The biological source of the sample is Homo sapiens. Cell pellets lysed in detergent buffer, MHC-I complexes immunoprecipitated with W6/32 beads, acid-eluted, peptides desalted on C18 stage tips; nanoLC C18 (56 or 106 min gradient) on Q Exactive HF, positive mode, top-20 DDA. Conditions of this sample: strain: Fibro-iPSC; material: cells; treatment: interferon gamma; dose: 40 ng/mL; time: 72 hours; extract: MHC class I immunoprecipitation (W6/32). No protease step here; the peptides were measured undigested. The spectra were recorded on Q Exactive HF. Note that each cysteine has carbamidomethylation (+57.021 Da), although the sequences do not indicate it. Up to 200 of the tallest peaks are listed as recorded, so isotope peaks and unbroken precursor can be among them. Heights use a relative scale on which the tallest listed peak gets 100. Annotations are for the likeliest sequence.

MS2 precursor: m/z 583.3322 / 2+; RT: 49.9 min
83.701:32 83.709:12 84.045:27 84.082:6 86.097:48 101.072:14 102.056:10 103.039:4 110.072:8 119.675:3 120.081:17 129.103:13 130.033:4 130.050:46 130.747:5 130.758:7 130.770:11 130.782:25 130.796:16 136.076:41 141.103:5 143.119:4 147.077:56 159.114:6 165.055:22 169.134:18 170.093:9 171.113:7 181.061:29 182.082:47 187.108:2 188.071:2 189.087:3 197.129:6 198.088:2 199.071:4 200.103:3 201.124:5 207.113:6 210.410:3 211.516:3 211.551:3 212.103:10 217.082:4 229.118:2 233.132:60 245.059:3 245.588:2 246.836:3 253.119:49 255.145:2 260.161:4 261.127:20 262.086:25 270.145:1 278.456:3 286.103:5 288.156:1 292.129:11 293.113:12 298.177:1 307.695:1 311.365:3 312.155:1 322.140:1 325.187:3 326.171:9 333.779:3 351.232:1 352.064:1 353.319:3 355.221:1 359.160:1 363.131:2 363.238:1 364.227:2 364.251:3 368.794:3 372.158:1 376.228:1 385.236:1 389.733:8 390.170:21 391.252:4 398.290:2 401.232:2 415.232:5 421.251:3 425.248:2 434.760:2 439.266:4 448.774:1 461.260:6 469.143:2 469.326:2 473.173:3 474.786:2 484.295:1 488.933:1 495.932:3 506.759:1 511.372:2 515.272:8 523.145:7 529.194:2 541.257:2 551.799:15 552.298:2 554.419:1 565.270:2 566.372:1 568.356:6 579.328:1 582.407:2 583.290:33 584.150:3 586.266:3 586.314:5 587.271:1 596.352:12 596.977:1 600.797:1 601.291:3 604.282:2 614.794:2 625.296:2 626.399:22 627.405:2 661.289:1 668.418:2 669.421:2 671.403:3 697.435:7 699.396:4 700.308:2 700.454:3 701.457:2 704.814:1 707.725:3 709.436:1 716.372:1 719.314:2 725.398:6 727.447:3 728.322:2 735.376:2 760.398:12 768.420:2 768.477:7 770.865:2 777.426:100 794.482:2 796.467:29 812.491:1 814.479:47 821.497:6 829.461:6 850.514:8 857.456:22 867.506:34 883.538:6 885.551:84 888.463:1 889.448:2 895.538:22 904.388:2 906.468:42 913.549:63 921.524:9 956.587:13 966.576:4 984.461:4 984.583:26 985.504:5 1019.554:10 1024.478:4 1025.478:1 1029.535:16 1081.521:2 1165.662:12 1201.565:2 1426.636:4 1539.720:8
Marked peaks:
182.082,y1 +Y
253.119,y2 +A
398.290,b3 +RKI
511.372,b4 +L
626.399,b5 +D
727.447,b6 +T
364.227,b6^2
814.479,b7 +S
913.549,b8 +V
984.583,b9 +A
709.436,b6-18
355.221,b6-18^2
796.467,b7-18
895.538,b8-18
966.576,b9-18
885.551,a8
956.587,a9
1165.662,prec
270.145,internal TSV-18
288.156,internal TSV
84.082,immonium K-17
86.097,immonium L/I
136.076,immonium Y
627.405,b5 isotope
Sequence: RKILDTSVAY - confident
Mods: none | Chemical formula: C52H88N14O16 | Precursor error: -0.4 ppm | Source protein: Kinesin-like protein KIF1B (KIF1B, O60333) | Organism: Homo sapiens | Neutral mass: 1164.650 Da | Stretches of unproven order: R1-I3
Probably co-isolated: M[Oxidation]IEPRTLQY (2+), giving b2 261.127, b3 390.170, y6 777.426, b7 857.456, y7 906.468, y8 1019.554